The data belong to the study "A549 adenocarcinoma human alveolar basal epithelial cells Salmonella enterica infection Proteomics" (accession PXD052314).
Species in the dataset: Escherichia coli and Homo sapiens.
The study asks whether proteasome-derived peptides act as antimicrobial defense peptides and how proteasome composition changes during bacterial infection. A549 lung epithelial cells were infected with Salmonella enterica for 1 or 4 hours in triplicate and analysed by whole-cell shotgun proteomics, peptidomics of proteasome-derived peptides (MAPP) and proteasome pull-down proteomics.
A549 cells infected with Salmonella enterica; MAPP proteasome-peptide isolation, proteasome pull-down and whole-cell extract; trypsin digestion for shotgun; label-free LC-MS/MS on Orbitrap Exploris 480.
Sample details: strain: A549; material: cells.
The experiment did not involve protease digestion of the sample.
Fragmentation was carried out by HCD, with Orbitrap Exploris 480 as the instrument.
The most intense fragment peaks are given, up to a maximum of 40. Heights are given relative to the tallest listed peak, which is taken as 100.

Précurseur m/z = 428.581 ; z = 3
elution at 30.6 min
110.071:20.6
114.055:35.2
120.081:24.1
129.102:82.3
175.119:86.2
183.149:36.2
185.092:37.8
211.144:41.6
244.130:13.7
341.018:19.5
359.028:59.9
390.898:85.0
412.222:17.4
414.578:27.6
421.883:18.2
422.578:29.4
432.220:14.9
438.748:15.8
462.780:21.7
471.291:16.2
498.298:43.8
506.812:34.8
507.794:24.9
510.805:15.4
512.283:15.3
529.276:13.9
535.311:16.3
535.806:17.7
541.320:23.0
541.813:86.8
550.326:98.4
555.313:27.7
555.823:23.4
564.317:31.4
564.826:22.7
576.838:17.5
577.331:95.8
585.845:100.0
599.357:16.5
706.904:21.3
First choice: (+42.01)-AASAARGAAALRR, strong
Modifications: acetylation on the N-terminus
Molecular formula: C52H94N22O16
Calculated monoisotopic mass: 1282.7218 Da
Explained intensity: 59%
Protein match: SRA stem-loop-interacting RNA-binding protein, mitochondrial (SLIRP, Q9GZT3)
Residues: 2-14
Species: Homo sapiens
Neutral mass: 1282.721 Da
Stretches of unproven order: A5-R12
Ion assignments:
110.071:20.6 (?)
114.055:35.2 (b1)
120.081:24.1 (?)
129.102:82.3 (?)
175.119:86.2 (y1)
183.149:36.2 (?)
185.092:37.8 (b2)
211.144:41.6 (?)
244.130:13.7 (a3)
341.018:19.5 (?)
359.028:59.9 (?)
390.898:85.0 (y12+++)
412.222:17.4 (?)
414.578:27.6 (?)
421.883:18.2 (?)
422.578:29.4 (prec-H2O+++)
432.220:14.9 (?)
438.748:15.8 (?)
462.780:21.7 (y9-NH3++)
471.291:16.2 (y9++)
498.298:43.8 (y10-NH3++)
506.812:34.8 (y10++)
507.794:24.9 (?)
510.805:15.4 (?)
512.283:15.3 (?)
529.276:13.9 (?)
535.311:16.3 (?)
535.806:17.7 (?)
541.320:23.0 (y11-H2O++)
541.813:86.8 (y11-NH3++)
550.326:98.4 (y11++)
555.313:27.7 (b12++)
555.823:23.4 (?)
564.317:31.4 (?)
564.826:22.7 (?)
576.838:17.5 (y12-H2O++)
577.331:95.8 (y12-NH3++)
585.845:100.0 (y12++)
599.357:16.5 (?)
706.904:21.3 (?)